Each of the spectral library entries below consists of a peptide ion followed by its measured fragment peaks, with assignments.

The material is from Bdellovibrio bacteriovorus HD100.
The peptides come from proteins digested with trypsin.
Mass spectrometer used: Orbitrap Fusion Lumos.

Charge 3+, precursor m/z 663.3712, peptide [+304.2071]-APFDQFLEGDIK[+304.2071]
(120.080,45) (imm F)
(215.138,3) (LE-CO internal)
(226.821,14)
(230.170,5)
(233.164,6) (FL-CO internal)
(237.155,10)
(243.133,8) (LE internal)
(244.092,13) (DQ internal)
(261.159,4) (FL internal)
(284.087,4)
(296.692,2)
(305.213,7) (whole tag)
(348.256,6) (a1)
(360.154,29) (PFD internal)
(368.203,28)
(376.251,100) (b1)
(376.716,11)
(415.182,4) (LEGD internal)
(432.232,9)
(450.317,3)
(451.319,81) (y1)
(473.303,4) (b2)
(474.249,2)
(488.212,10) (PFDQ internal)
(505.765,11)
(563.399,1)
(564.402,36) (y2)
(572.247,1)
(590.259,1)
(592.377,5) (a3)
(607.284,1)
(619.366,1)
(620.371,47) (b3)
(635.278,2) (PFDQF internal)
(637.399,2)
(679.429,15) (y3)
(718.439,2) (y4-H2O)
(735.397,48) (b4)
(736.460,39)
(745.150,1)
(752.424,5)
(835.462,5) (a5)
(847.484,7) (y5-H2O)
(862.454,1)
(863.455,81) (b5)
(865.492,26) (y5)
(960.565,1) (y6-H2O)
(978.575,6) (y6)
(982.526,5) (a6)
(992.515,1) (b6-H2O)
(993.497,3) (b6-NH3)
(1010.524,19) (b6)
(1123.607,2) (b7)
(1425.707,2)
How sure: secure

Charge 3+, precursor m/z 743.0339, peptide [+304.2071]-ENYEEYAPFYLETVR
(120.080,11) (imm F)
(136.075,56) (imm Y)
(205.064,4)
(217.133,15) (PF-CO internal)
(226.812,6)
(226.828,12)
(230.169,5)
(241.081,4) (EE-H2O internal)
(245.128,13) (PF internal)
(259.092,5) (EE internal)
(288.100,6)
(293.112,4) (YE internal)
(305.213,6) (whole tag)
(306.111,5)
(324.668,3)
(333.674,3)
(348.256,4)
(375.208,4)
(375.235,7) (y3)
(376.251,34)
(408.190,10) (PFY internal)
(420.705,8)
(434.256,12) (b1)
(448.745,8)
(451.320,10)
(477.255,16)
(504.277,9) (y4)
(507.338,3)
(508.341,44)
(512.776,8) (y8 2+)
(548.299,33) (b2)
(562.307,4)
(579.378,27)
(617.360,13) (y5)
(620.371,12)
(650.316,4) (PFYLE internal)
(676.392,7)
(683.367,8) (a3)
(693.420,32)
(711.362,36) (b3)
(749.413,44)
(780.423,28) (y6)
(812.406,4) (a4)
(840.404,34) (b4)
(856.483,12)
(868.493,3)
(896.482,14)
(927.490,18) (y7)
(935.493,5)
(941.450,8) (a5)
(953.504,35)
(957.527,7)
(968.443,5)
(969.446,79) (b5)
(1007.518,3) (y8-NH3)
(1024.543,100) (y8)
(1038.592,5)
(1066.588,18)
(1095.579,13) (y9)
(1104.521,3) (a6)
(1123.611,9)
(1132.508,10) (b6)
(1203.544,8) (b7)
(1258.643,7) (y10)
How sure: secure

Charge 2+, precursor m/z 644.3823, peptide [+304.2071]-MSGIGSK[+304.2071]
(226.811,5)
(226.827,13)
(230.170,17)
(232.176,2)
(233.179,6)
(248.194,1)
(290.183,2)
(305.214,15) (whole tag)
(388.288,5)
(404.282,1)
(408.260,12) (a1)
(418.297,1)
(436.255,32) (b1)
(440.256,2)
(451.320,17) (y1)
(477.053,1)
(492.901,1)
(495.291,2) (a2)
(523.287,12) (b2)
(538.352,13) (y2)
(548.305,1)
(548.371,1)
(562.297,2) (b3-H2O)
(580.307,22) (b3)
(595.373,44) (y3)
(610.362,2)
(612.381,3)
(619.408,2)
(635.378,7) (precursor-H2O 2+)
(665.396,14) (a4)
(691.372,3)
(693.392,31) (b4)
(697.393,3)
(708.458,8) (y4)
(745.426,1)
(745.548,1)
(750.413,12) (b5)
(765.480,16) (y5)
(809.455,2) (a6)
(823.415,1)
(828.438,2)
(829.433,2)
(837.446,13) (b6)
(852.510,34) (y6)
(855.457,9)
(894.449,3)
(903.474,3)
(965.481,1)
(977.516,2)
(979.515,1)
(983.553,13)
(1040.580,1)
(1055.586,7)
(1058.596,13)
(1096.607,2)
(1097.607,3)
(1114.628,7)
(1115.625,7)
(1126.624,94)
(1129.631,18)
(1132.641,100)
How sure: secure

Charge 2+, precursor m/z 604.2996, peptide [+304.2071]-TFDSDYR
(206.092,3)
(226.821,8)
(230.170,4)
(233.180,1)
(244.092,1)
(255.145,2)
(272.171,1)
(305.214,4) (whole tag)
(320.170,1) (y2-H2O)
(321.155,7) (y2-NH3)
(338.182,100) (y2)
(362.236,4)
(406.262,5) (b1)
(408.259,2)
(419.239,7)
(436.182,1) (y3-NH3)
(436.254,9)
(451.318,7)
(490.293,4)
(491.278,2)
(520.304,2)
(533.306,3)
(540.240,16) (y4)
(553.327,3) (b2)
(564.402,1)
(576.346,6)
(595.292,2) (precursor-H2O 2+)
(621.424,9)
(655.261,1) (y5)
(668.358,11) (b3)
(688.340,1)
(733.378,4)
(737.380,1) (b4-H2O)
(755.383,3) (b4)
(789.404,5)
(798.430,1)
(802.329,1) (y6)
(848.405,2)
(870.415,27) (b5)
(976.459,2)
(978.439,2)
(1029.423,4)
(1035.440,4)
(1046.449,15)
(1048.454,8)
(1049.479,8)
(1052.474,19)
How sure: secure

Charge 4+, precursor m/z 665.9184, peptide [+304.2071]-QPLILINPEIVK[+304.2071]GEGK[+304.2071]
(212.103,6) (NP internal)
(226.817,23)
(226.832,5)
(227.102,15) (PE internal)
(227.175,6) (LI internal)
(228.134,5) (IN internal)
(230.169,8)
(265.666,19)
(305.214,17) (whole tag)
(308.210,20)
(322.208,38)
(340.186,10) (PEI internal)
(341.145,6) (NPE internal)
(376.251,6)
(378.750,39)
(388.287,18)
(405.277,5) (a1)
(425.699,7)
(433.273,81) (b1)
(434.706,4)
(435.293,8)
(451.320,16) (y1)
(454.229,4) (INPE internal)
(461.304,7)
(505.293,5)
(508.341,31) (y2)
(522.323,5) (y9 3+)
(530.325,4) (b2)
(538.351,15)
(548.335,5)
(563.857,36) (y5 2+)
(576.828,7)
(613.391,26) (y6 2+)
(619.374,7) (y3-H2O)
(643.409,83) (b3)
(669.933,20) (y7 2+)
(694.405,41) (y4)
(708.454,9)
(728.501,9) (a4)
(734.456,9) (y8 2+)
(756.493,100) (b4)
(758.974,6)
(773.974,6) (y9-H2O 2+)
(782.980,71) (y9 2+)
(840.002,28) (y10 2+)
(845.486,14)
(868.401,16)
(869.576,50) (b5)
(871.558,9) (PEIVK[+304.2071] internal)
(897.047,8)
(965.572,4)
(971.596,3)
(982.662,8) (b6)
(1031.469,8)
(1057.621,5)
(1064.642,3)
(1096.706,4) (b7)
(1126.708,6) (y5)
(1225.770,3) (y6)
(1403.817,9)
(1409.833,8)
(1410.843,9)
(1518.866,3)
(1523.881,4)
How sure: secure

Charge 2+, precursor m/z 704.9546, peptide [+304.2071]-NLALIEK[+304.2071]
(226.821,18)
(230.169,28)
(232.176,5)
(276.166,8)
(299.172,2)
(305.214,22) (whole tag)
(322.240,2)
(323.224,4)
(388.288,9)
(391.262,6) (a1)
(404.281,3)
(418.299,3)
(419.257,53) (b1)
(450.317,2)
(451.319,53) (y1)
(504.346,21) (a2)
(531.339,3)
(532.341,48) (b2)
(532.391,3)
(561.344,3)
(562.350,8) (y2-H2O)
(575.383,11) (a3)
(580.361,55) (y2)
(602.378,4)
(603.377,95) (b3)
(672.910,12)
(688.466,10) (a4)
(692.442,3)
(693.446,52) (y3)
(695.948,4) (precursor-H2O 2+)
(696.441,16) (precursor-NH3 2+)
(715.461,2)
(716.461,100) (b4)
(723.447,3)
(745.156,2)
(788.519,2) (y4-H2O)
(801.552,7) (a5)
(806.528,42) (y4)
(829.545,65) (b5)
(835.534,2)
(865.516,2)
(877.566,33) (y5)
(930.591,2) (a6)
(941.557,3) (b6-NH3)
(958.587,36) (b6)
(975.624,3)
(976.600,6)
(990.649,17) (y6)
(1024.624,3)
(1070.655,2)
(1086.637,2)
(1098.663,2)
(1100.653,2)
(1104.692,14)
(1161.707,3)
(1176.731,5)
(1179.738,14)
(1183.680,4)
(1189.707,4)
(1230.745,9)
(1236.754,11)
(1247.766,69)
(1250.775,26)
(1253.784,93)
How sure: secure